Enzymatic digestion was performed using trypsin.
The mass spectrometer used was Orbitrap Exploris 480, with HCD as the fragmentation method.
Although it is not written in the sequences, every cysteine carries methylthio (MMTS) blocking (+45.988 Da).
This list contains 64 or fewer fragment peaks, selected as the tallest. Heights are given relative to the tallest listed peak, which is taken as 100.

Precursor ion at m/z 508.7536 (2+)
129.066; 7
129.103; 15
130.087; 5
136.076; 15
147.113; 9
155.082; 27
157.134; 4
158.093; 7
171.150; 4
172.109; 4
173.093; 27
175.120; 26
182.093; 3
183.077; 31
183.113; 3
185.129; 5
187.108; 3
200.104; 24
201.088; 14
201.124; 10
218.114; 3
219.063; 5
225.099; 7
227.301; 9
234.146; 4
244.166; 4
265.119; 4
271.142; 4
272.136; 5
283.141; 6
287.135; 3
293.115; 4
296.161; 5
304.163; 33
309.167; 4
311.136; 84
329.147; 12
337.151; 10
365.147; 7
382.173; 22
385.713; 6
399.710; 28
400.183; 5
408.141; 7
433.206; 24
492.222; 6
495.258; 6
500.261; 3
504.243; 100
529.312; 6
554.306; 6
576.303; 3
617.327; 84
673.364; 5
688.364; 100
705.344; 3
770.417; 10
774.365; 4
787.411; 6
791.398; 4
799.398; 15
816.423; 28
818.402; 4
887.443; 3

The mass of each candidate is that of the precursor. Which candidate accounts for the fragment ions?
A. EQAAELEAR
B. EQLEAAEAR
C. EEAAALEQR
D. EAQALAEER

Option D. Matches among the b and y ions: 7 for A, 2 for B, 2 for C and 11 for D.

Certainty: 99%
Fragment annotation:
688.36	y6
504.24	y4
617.33	y5
311.14	b3-H2O
304.16	y2
183.08	b2-H2O
399.71	y7-H2O^2
816.42	y7
173.09	a2
175.12	y1
200.10	internal AQ
433.21	y3
382.17	b4-H2O
799.40	y7-NH3
201.09	b2
329.15	b3
158.09	y1-NH3
495.26	b5-H2O
185.13	internal AL
400.18	b4
309.17	y5^2
172.11	internal AQ-CO
271.14	internal AQA
157.13	internal AL-CO
287.14	y2-NH3